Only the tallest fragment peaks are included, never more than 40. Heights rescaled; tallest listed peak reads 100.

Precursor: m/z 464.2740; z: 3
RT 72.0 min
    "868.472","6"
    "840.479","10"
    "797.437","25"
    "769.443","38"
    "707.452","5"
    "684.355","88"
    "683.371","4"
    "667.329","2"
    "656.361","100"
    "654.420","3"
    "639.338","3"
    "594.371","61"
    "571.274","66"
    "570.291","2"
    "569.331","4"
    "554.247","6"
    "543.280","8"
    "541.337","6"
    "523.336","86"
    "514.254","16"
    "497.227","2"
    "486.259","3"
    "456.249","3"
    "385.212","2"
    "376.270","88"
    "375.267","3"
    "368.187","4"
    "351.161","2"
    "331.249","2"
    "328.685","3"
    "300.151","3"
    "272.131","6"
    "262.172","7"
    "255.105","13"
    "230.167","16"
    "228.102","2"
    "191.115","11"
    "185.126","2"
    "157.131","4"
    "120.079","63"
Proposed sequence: DRLEGLLAFK(+229.16) (prob. 0.99)
Modifications: a TMT 6/10/11-plex tag on K10
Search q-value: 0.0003
Source protein: Methylglutaconyl-CoA hydratase, mitochondrial (Auh, Q9JLZ3)
Species: Mus musculus
Observed mass: 1389.800 Da
Residues the ladder does not order: D1-R2
Fragment ions: 376.270 is y1, 523.336 is y2, 262.172 is y2(2+), 594.371 is y3, 707.452 is y4, 272.131 is b2, 385.212 is b3, 514.254 is b4, 571.274 is b5, 684.355 is b6, 797.437 is b7, 868.472 is b8, 255.105 is b2-17, 368.187 is b3-17, 497.227 is b4-17, 554.247 is b5-17, 667.329 is b6-17, 486.259 is a4, 543.280 is a5, 656.361 is a6, 769.443 is a7, 840.479 is a8, 157.131 is LA-28 internal, 185.126 is LA internal, 300.151 is LEG internal, 456.249 is RLEG internal, 120.079 is F immonium, 230.167 is tag ion

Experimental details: The sample material stems from Mus musculus. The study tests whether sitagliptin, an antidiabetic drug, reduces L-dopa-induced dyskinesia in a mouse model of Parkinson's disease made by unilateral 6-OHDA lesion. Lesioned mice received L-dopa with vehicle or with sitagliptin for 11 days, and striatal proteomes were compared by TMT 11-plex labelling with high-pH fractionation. Conditions of this sample: run type: fraction series; material: striatum; mixed conditions: vehicle + L-dopa and sitagliptin + L-dopa; fraction: fraction 03. For digestion, trypsin was used. Measured on Orbitrap Exploris 240 (HCD).